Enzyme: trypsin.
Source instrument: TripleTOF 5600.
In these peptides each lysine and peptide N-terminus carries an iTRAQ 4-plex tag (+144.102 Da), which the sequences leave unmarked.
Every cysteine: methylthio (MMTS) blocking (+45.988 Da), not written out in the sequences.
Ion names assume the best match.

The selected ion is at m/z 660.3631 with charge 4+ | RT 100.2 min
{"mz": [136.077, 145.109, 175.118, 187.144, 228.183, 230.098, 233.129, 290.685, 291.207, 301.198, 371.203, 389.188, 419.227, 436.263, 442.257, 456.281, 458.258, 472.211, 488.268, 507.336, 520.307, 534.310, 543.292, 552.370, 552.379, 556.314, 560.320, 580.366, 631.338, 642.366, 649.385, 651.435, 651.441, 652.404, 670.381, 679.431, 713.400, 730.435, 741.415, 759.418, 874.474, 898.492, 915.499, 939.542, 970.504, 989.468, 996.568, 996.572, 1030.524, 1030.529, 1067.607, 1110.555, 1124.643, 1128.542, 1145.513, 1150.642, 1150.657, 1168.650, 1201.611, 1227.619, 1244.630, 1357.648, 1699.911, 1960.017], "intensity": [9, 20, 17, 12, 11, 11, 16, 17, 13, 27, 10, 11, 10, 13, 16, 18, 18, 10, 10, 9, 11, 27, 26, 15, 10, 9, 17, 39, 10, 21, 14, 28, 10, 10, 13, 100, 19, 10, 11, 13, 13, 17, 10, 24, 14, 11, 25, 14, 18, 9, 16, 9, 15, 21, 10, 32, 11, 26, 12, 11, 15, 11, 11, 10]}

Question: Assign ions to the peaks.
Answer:
175.118	y1
560.320	y5
730.435	y7
915.499	y9
458.258	y9 2+
1030.529	y10
1244.630	y12
1699.911	y17
1960.017	y19
580.366	b2
290.685	b2 2+
679.431	b3
939.542	b5
996.572	b6
1067.607	b7
534.310	b7 2+
1168.650	b8
442.257	y4-NH3
543.292	y5-NH3
642.366	y6-NH3
713.400	y7-NH3
898.492	y9-NH3
1128.542	y11-NH3
1227.619	y12-NH3
1150.657	b8-H2O
552.379	a2
651.441	a3
136.077	immonium Y
145.109	intact tag

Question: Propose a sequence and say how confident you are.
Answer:
* YKVPYGATILVDDNAAVTAGRR, probability 99%